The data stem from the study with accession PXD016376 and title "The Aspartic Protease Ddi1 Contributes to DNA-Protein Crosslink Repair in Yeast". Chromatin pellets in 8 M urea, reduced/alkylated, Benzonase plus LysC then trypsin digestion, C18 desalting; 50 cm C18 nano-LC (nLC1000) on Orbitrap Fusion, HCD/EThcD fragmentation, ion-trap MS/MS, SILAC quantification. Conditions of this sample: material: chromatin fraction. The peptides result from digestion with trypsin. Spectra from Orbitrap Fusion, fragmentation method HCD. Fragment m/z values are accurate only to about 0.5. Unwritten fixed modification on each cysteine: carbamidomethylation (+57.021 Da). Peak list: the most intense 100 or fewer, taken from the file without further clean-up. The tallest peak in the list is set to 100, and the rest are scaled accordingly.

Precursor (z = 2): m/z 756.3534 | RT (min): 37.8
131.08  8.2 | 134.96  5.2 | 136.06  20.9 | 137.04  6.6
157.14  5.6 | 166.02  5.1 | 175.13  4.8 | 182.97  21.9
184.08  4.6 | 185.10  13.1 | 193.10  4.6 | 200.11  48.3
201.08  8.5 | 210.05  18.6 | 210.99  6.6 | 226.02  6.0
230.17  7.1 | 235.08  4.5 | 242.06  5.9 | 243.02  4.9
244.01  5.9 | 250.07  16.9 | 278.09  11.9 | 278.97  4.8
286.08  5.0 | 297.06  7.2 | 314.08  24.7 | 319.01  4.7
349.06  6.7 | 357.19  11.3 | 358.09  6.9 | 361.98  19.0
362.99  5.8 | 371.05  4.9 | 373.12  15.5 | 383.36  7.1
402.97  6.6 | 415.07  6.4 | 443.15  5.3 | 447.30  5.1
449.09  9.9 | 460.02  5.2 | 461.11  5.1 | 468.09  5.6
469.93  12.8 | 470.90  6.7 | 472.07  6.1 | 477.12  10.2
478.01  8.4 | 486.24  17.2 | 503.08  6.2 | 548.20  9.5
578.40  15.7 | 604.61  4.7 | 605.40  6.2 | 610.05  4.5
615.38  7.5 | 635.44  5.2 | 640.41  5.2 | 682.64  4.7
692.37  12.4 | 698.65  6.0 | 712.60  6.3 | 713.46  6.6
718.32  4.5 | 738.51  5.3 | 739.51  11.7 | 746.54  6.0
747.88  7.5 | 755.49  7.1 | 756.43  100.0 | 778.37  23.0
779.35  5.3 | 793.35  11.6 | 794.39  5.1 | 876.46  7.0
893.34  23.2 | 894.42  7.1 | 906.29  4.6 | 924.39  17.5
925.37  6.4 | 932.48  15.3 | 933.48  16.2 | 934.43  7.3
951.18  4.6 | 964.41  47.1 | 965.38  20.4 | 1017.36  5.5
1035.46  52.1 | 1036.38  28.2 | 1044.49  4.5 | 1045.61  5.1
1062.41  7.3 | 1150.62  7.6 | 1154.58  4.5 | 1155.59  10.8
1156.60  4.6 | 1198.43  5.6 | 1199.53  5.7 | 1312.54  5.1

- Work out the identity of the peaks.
  y9 1035.46; b2 200.11; y8 964.41; y9 13C 1036.38; b3 314.08; y7 893.34; y6 778.37; b2-NH3 182.97; imm(Y) 136.06; y8 13C 965.38; y4 486.24; y3 373.12; y1 185.10; b4 477.12; a4 449.09; b5 548.20; y5 615.38; b3-NH3 297.06; y7 13C 894.42; y10 1198.43; y6 13C 779.35; y7^2 447.30; y11 1312.54

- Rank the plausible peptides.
  AQNYAADYELSTR[Label:13C(6)15N(4)]
Confidence: almost certain
Competing matches: nothing close